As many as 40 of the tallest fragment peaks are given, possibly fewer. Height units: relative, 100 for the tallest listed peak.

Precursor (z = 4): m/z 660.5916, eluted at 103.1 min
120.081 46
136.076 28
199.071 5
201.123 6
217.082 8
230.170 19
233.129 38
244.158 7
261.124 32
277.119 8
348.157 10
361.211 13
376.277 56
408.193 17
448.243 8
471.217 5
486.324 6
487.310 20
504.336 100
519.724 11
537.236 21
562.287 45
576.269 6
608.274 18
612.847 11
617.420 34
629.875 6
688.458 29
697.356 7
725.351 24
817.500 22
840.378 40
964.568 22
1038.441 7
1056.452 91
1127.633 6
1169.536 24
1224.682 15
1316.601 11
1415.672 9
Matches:
1. [TMT6plex]-MSNYDTDLFVPYFEAIQK[TMT6plex] - 99%
PTMs: a TMT 6/10/11-plex tag on the N-terminus and a TMT 6/10/11-plex tag on K18
Precursor error: -0.8 ppm
Intensity explained: 96%
Cleavages seen: 16 of 17
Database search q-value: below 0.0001
Source protein: Alanine--tRNA ligase, cytoplasmic (AARS1, P49588)
Position in protein: 255-272
Protein's organism: Homo sapiens
Measured neutral mass: 2638.337 Da
Stretches of unproven order: T6-D7
Marked peaks: immonium F (120.081); immonium Y (136.076); int. DT-H2O (199.071); int. DT (217.082); tag ion (230.170); int. PY-CO (233.129); y2-NH3^2 (244.158); int. PY (261.124); int. FE (277.119); int. FEA (348.157); b1 (361.211); y1 (376.277); int. PYF (408.193); b2 (448.243); y2-H2O (486.324); y2-NH3 (487.310); y2 (504.336); int. PYFE (537.236); b3 (562.287); int. PYFEA (608.274); y8^2 (612.847); y3 (617.420); y4 (688.458); a4 (697.356); b4 (725.351); y5 (817.500); b5 (840.378); y6 (964.568); b7-H2O (1038.441); b7 (1056.452); y7 (1127.633); b8 (1169.536); y8 (1224.682); b9 (1316.601); b10 (1415.672)

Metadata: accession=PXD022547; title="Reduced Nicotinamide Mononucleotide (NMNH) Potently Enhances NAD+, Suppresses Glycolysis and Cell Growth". The sample comes from Homo sapiens. Recorded for this sample: material: cultured cells. Enzyme: trypsin. Run on Orbitrap Fusion Lumos, fragmented with HCD.